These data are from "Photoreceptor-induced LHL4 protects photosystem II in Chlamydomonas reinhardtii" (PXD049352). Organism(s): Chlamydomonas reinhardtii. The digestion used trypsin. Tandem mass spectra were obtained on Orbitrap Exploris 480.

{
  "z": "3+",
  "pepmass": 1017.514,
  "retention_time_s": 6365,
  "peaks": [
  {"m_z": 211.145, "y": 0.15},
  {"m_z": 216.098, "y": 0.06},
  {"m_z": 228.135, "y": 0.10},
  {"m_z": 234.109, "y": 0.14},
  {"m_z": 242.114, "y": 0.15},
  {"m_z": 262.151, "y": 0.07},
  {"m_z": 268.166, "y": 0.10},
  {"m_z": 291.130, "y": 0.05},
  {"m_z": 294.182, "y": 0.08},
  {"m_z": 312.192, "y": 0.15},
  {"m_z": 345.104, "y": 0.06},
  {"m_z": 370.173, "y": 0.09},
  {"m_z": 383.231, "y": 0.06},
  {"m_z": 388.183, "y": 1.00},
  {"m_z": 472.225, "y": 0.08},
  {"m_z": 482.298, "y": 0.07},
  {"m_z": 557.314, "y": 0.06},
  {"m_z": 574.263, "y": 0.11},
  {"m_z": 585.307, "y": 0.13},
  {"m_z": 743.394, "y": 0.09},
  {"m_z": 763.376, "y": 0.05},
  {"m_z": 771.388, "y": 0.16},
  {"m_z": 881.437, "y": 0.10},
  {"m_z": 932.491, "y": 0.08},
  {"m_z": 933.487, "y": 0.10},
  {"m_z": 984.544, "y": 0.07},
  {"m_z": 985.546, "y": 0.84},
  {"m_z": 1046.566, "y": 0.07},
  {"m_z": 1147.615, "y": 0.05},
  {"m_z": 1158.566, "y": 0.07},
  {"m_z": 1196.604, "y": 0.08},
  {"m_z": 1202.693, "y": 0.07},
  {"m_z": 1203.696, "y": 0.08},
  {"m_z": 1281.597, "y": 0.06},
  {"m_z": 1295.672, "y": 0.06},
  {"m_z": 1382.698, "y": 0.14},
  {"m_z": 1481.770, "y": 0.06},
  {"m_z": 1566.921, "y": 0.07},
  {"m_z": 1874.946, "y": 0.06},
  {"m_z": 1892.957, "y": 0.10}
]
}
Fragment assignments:
y2	234.109
y3	291.130
y4	388.183
y5	574.263
y10	1158.566
b2	228.135
b12	1281.597
b18	1892.957
y2-18	216.098
y4-18	370.173
b17-18^2	881.437
b18-18	1874.946
internal PGS	242.114
internal TIP-18	294.182
internal TIP	312.192
internal PLTC(cam)	472.225
internal PLTC(cam)L	585.307
internal PLTC(cam)LW	771.388
Candidate: NIGTC(cam)TVPHSVDVQGLTIPLTC(cam)LWPGSQ
How sure: 0.90
Alternatives: none
Elemental formula: C133H212N36O42S2; Theoretical neutral mass: 3049.5001 Da; Intensity explained: 52%; Protein: Chlorophyll a-b binding protein, chloroplastic (LhcI-3, Q75VY8); Residues: 230-257; Species: Chlamydomonas reinhardtii; Residues the ladder does not order: N1-I2, G3-D12, V13-I18, P19-L23, S27-Q28